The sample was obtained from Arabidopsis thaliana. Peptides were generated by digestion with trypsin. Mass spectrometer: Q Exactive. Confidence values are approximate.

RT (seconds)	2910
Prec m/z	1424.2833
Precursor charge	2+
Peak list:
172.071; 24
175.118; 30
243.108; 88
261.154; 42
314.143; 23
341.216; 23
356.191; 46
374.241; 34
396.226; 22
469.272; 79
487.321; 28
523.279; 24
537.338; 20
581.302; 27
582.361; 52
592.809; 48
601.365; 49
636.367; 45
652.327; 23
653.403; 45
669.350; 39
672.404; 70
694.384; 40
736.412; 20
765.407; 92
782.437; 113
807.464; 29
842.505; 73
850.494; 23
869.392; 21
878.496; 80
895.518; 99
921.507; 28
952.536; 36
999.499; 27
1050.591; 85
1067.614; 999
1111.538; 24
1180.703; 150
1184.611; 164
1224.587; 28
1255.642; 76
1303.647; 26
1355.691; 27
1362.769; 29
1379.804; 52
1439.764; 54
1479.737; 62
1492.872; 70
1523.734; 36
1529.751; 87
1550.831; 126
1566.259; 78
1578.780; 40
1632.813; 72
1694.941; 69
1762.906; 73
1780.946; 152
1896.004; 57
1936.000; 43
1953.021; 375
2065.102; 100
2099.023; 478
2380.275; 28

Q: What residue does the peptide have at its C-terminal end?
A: Lysine, K.

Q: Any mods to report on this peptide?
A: No, none.

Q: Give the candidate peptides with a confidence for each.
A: LLNQLAEIGNSSDLQALPQGLANLLNK
How sure: high
Other possibilities: none found

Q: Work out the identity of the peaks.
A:
m/z 172.071: int GN
m/z 243.108: int NQ
m/z 261.154: y(2)
m/z 341.216: b(3)
m/z 356.191: int LNQ
m/z 374.241: y(3)
m/z 469.272: b(4)
m/z 487.321: y(4)
m/z 581.302: int PQGLAN
m/z 582.361: b(5)
m/z 601.365: y(5)
m/z 636.367: b(6)-NH3
m/z 653.403: b(6)
m/z 672.404: y(6)
m/z 765.407: b(7)-NH3
m/z 782.437: b(7)
m/z 842.505: y(8)
m/z 878.496: b(8)-NH3
m/z 895.518: b(8)
m/z 952.536: b(9)
m/z 1050.591: y(10)-NH3
m/z 1067.614: y(10)
m/z 1180.703: y(11)
m/z 1355.691: b(13)
m/z 1362.769: y(13)-NH3
m/z 1379.804: y(13)
m/z 1492.872: y(14)
m/z 1578.780: b(15)-H2O
m/z 1694.941: y(16)
m/z 1762.906: b(17)-H2O
m/z 1780.946: b(17)
m/z 1896.004: y(18)
m/z 1936.000: y(19)-NH3
m/z 1953.021: y(19)

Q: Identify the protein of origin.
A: Acetyl-CoA carboxylase 1 (ACC1, Q38970), residues 2210 to 2236 (shared; other genes: 8).

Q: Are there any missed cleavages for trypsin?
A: Missed sites: 0.

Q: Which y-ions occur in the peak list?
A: y2, y3, y4, y5, y6, y8, y10, y11, y13, y14, y16, y18 and y19.